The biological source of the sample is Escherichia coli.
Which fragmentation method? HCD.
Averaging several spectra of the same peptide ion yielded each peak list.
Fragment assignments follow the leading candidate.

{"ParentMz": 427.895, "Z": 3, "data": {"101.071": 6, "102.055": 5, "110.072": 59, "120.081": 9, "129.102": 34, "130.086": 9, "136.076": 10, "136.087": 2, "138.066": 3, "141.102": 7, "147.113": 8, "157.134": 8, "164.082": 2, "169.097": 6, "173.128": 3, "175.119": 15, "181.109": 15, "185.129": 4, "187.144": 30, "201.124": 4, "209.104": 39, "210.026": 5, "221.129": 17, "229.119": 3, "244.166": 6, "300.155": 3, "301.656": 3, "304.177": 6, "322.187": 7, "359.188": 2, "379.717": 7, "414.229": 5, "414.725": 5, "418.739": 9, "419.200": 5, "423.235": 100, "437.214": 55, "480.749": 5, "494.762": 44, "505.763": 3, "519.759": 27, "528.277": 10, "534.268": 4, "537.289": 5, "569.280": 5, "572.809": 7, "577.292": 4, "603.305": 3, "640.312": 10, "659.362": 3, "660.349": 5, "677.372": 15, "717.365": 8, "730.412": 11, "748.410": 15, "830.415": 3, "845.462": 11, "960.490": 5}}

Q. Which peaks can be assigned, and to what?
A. y1+ 147.11 | y2+ 244.17 | y6+ 677.37 | y7+ 748.41 | y8+ 845.46 | y8++ 423.24 | y9+ 960.49 | y9++ 480.75 | y10++ 537.29 | y11++ 572.81 | b2+ 209.10 | b3+ 322.19 | b4+ 437.21 | b5+ 534.27 | b10++ 519.76 | y1-H2O+ 129.10 | y1-NH3+ 130.09 | y6-NH3+ 660.35 | y8-NH3++ 414.73 | b3-H2O+ 304.18 | b4-H2O+ 419.20 | a2+ 181.11 | PA-CO internal 141.10 | AI-CO internal 157.13 | PA internal 169.10 | AI internal 185.13 | ID-CO internal 201.12 | ID internal 229.12 | AID internal 300.16 | immonium H 110.07 | immonium Y 136.08

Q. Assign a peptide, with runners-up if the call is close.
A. HAIDPAYRGGPK
Conf.: 99%

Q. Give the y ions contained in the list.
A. y1, y2, y6, y7, y8, y9, y10 and y11.

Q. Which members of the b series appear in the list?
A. b2, b3, b4, b5 and b10.

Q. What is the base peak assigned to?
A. m/z 423.235 = y8++; the last 8 residues (PAYRGGPK), charge 2+.

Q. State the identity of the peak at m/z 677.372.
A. That's y6+ at m/z 677.372, in other words the last 6 residues (YRGGPK), charge 1+.